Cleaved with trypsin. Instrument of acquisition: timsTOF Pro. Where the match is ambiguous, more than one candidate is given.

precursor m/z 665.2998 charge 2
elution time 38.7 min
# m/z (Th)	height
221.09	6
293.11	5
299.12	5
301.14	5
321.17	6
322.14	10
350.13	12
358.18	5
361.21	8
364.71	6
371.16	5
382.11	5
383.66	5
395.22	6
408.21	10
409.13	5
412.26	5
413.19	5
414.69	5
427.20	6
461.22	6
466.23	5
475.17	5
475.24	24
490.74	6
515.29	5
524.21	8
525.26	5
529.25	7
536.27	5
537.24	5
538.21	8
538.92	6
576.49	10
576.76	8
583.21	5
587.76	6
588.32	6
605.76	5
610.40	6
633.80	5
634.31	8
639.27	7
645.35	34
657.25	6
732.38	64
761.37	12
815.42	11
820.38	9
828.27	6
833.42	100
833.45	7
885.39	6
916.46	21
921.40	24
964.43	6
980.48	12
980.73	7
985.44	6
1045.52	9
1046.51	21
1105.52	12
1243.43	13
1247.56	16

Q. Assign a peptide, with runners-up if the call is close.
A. GYEM(ox)TSGINWR [high, 99%]

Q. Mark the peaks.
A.
ion	m/z
b_2	221.09
int YE	293.11
a_3	322.14
b_3	350.13
y_6-NH3(2+)	358.18
y_7-H2O(2+)	408.21
y_3	475.24
y_8(2+)	490.74
y_4	588.32
y_5	645.35
y_6	732.38
y_7-H2O	815.42
y_7	833.42
y_8-CH4SO	916.46
y_8	980.48

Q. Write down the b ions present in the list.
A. b2 and b3.